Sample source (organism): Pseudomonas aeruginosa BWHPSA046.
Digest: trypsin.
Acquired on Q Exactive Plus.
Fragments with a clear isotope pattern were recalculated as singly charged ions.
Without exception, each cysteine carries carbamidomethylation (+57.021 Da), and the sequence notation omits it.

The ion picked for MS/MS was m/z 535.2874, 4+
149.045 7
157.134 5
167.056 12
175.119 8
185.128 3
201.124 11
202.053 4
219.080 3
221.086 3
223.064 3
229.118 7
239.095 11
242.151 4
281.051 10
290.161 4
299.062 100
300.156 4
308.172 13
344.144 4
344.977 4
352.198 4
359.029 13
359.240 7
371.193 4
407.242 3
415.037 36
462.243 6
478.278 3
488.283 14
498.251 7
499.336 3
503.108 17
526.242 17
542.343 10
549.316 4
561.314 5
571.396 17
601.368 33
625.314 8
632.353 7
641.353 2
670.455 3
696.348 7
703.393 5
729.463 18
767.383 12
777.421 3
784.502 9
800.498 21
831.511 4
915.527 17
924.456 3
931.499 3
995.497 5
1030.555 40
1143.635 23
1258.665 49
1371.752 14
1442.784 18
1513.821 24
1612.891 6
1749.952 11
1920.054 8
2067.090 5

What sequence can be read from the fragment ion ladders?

From precursor m/z 535.2874 and charge 4+, the neutral mass comes to 2137.120 Da.

y series (read from the C-terminus; start 19.018, water plus a proton):
y1 175.119: +156.101 = R
y3 359.240: +184.121 = a gap that could be A + L/I
y4 488.283: +129.043 = E
y5 601.368: +113.085 = L/I
y6 729.463: +128.095 = K
y7 800.498: +71.035 = A
y8 915.527: +115.029 = D
y9 1030.555: +115.028 = D
y10 1143.635: +113.080 = L/I
y11 1258.665: +115.030 = D
y12 1371.752: +113.087 = L/I
y13 1442.784: +71.032 = A
y14 1513.821: +71.037 = A
y15 1612.891: +99.070 = V
y16 1749.952: +137.061 = H
y18 1920.054: +170.102 = a gap that could be A + V, or G + L/I
y19 2067.090: +147.036 = M(+15.99)
What is left from the last y ion to MH+: 71.04 = A

b ladder from the N-terminus, baseline proton = 1.007:
b2 219.080: +218.073 = a gap that could be A + M(+15.99), or M + S
b? 526.242: +307.162 = residues left unassigned
b? 625.314: +99.072 = V
b? 696.348: +71.034 = A
b? 767.383: +71.035 = A
b? 995.497: +228.114 = a gap that could be D + L/I, or E + V

So far the sequence reads AM[Oxidation][170.102 Da]HVAALDLDDAKLE[184.121 Da]R, with masses in place of the unread parts. L stands for leucine or isoleucine, which have the same mass.

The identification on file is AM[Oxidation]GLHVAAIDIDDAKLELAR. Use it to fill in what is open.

GL accounts for the 170.102 gap (calc. 170.106).
LA accounts for the 184.121 gap (calc. 184.121).
The peptide's calculated mass is 2137.120 Da.

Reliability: 0.99
Labelled peaks:
y11 1258.67
y9 1030.56
y5 601.37
y14 1513.82
y10 1143.64
y7 800.50
y6 729.46
y13 1442.78
y8 915.53
b5 526.24
y4 488.28
y12 1371.75
internal GLH 308.17
b8 767.38
y16 1749.95
internal ID-CO 201.12
b6 625.31
y18 1920.05
y1 175.12
b7-CH4SO 632.35
b7 696.35
y3 359.24
internal ID 229.12
b10(2+) 498.25
b5-CH4SO 462.24
y15 1612.89
b10 995.50
internal AI-CO 157.13
y19 2067.09
b6-CH4SO 561.31
b8-CH4SO 703.39
internal AID 300.16
internal AAID 371.19
internal VAA 242.15
internal DID 344.14
b10-CH4SO 931.50
internal AI 185.13
internal GLHV 407.24
b2 219.08